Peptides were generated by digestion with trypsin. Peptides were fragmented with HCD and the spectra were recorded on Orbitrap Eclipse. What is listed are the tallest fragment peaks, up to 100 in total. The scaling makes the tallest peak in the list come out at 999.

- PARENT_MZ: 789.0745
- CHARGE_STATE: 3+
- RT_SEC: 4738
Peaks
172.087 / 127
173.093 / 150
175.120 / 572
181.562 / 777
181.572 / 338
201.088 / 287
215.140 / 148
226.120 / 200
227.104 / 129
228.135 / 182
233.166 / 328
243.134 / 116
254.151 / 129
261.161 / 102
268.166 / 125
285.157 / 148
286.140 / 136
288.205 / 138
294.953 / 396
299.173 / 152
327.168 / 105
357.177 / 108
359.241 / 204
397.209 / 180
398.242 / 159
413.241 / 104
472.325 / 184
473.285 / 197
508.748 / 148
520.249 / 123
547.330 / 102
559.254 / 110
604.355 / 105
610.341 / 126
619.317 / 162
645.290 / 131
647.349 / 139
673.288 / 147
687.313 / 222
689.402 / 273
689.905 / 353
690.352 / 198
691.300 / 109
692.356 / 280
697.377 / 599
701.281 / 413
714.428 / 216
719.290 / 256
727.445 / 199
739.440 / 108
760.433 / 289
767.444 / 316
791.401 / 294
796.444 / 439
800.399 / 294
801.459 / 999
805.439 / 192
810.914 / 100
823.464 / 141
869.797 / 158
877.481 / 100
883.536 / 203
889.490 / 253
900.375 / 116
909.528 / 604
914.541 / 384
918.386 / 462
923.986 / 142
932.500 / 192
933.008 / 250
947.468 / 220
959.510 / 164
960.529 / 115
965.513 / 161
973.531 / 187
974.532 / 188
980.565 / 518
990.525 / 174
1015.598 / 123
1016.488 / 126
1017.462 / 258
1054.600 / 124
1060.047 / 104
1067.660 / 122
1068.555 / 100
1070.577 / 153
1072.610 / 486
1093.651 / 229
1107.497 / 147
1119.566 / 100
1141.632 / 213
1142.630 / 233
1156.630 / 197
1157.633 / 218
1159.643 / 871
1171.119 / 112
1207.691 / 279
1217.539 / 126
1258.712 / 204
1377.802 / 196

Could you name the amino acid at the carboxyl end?
Arginine (R)

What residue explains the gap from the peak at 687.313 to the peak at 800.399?
gap=113.086; residue=leucine or isoleucine (L/I); residue mass=113.084

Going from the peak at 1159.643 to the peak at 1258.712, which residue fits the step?
It works out to 99.069, which fits valine (V) (residue mass 99.068).

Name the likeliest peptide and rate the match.
MAGK(ac)EAGLFC(cam)VSGTLSNQIAIR [0.98]

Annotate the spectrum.
801.459 y7, 1159.643 y11, 175.120 y1, 1072.610 y10, 914.541 y8, 800.399 b8, 1142.630 y11-H2O iso1, 687.313 b7, 947.468 b9, 714.428 y6, 1141.632 y11-H2O, 359.241 y3, 1258.712 y12, 472.325 y4, 299.173 int AGK(ac), 1107.497 b10, 288.205 y2, 1054.600 y10-H2O, 1015.598 y9, 559.254 b5, 357.177 int GK(ac)E

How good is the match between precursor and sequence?
The calculated value is m/z 789.0716, and the resulting error is +3.7 ppm.